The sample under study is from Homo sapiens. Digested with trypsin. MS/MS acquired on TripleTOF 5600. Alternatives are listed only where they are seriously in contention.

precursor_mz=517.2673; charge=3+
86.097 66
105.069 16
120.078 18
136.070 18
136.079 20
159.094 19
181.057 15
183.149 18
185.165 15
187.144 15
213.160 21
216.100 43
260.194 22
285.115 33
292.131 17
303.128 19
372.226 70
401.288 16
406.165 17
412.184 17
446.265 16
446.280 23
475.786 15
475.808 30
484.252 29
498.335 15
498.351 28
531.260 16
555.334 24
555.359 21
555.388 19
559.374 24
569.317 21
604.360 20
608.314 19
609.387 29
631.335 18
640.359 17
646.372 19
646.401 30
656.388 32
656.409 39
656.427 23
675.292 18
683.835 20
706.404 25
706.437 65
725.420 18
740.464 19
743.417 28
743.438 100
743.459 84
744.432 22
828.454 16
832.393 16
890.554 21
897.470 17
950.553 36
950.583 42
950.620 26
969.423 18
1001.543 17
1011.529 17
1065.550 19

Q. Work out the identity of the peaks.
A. y2 +LK 260.194, y3 +W 446.280, y5 +SI 646.401, y6 +P 743.438, y6 2+ 372.226, y9 +SGN 1001.543, b2 +SQ 216.100, b3 +S 303.128, y8-NH3 897.470, b3-H2O 285.115, b5-H2O 531.260, int(FSG) 292.131, imm. L/I 86.097, imm. F 120.078, imm. W 159.094

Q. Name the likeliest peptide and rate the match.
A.
- SQSVFSGNPSIWLK: 0.99

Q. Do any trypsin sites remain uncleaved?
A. No.

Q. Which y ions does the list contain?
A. y2, y3, y5, y6 and y9.

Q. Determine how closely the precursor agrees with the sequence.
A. Calculation gives m/z 517.2718, hence an error of -8.7 ppm.